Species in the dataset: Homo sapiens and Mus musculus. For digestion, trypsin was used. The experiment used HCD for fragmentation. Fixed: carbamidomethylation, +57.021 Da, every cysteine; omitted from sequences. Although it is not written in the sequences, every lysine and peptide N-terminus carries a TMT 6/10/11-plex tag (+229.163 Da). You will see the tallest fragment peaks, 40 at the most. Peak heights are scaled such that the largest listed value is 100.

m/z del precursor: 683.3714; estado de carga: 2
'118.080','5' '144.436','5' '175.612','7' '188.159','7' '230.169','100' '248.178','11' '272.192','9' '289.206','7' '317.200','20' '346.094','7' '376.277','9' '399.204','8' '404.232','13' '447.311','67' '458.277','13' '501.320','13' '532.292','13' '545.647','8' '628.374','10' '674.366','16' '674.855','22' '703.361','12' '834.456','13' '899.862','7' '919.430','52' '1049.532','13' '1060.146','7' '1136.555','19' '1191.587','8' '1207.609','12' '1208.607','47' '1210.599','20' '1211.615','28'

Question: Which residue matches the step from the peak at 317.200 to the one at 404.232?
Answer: For a gap of 87.032, the match is serine (S), with residue mass 87.032.

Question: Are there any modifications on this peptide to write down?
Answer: No reportable modification.

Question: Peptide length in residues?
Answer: 9 residues long.

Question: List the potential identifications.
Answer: SSQGNTDAK
Assignment confidence: secure, 99%

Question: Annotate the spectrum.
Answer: 230.169 (cleaved tag), 289.206 (a1), 317.200 (b1), 376.277 (y1), 404.232 (b2), 447.311 (y2), 532.292 (b3), 674.366 (precursor-H2O(2+)), 674.855 (precursor-NH3(2+)), 703.361 (b5), 834.456 (y6), 919.430 (b7), 1049.532 (y8)

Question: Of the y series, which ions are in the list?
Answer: y1, y2, y6 and y8.

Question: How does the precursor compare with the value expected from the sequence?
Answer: The calculated value is m/z 683.3724, and the resulting error is -1.4 ppm.

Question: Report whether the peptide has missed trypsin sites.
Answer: There are none.

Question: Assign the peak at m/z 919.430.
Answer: Assignment for m/z 919.430: b7, i.e. the first 7 residues (SSQGNTD), charge 1+.